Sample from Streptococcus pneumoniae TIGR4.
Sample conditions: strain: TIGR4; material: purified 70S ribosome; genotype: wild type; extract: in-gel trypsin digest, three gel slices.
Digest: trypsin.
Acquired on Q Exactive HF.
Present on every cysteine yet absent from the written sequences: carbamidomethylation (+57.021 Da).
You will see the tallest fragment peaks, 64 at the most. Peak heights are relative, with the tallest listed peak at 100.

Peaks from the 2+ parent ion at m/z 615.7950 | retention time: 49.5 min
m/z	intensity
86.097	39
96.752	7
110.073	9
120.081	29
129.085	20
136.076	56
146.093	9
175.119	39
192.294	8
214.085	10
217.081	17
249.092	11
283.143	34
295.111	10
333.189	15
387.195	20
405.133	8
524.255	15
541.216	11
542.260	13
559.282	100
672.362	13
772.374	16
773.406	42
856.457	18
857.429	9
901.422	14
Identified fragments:
mz,ion
175.119,y1
333.189,y3
559.282,y5
672.362,y6
773.406,y7
542.260,y5-NH3
541.216,b4-H2O
283.143,a2
249.092,internal-M(ox)T
295.111,internal-FM(ox)
86.097,imm. L/I
120.081,imm. F
136.076,imm. Y
Leading candidate: YFM(ox)TIPEASR (near certain, 99%)
Modified residues: oxidation on M3; Molecular formula: C55H83N13O17S; Monoisotopic mass: 1229.5751 Da; Precursor error: +0.3 ppm; Bonds covered: 5 of 9; From protein: Capsular polysaccharide biosynthesis protein (SP_0103, A0A0H2UMZ0); Organism: Streptococcus pneumoniae; Neutral mass: 1229.575 Da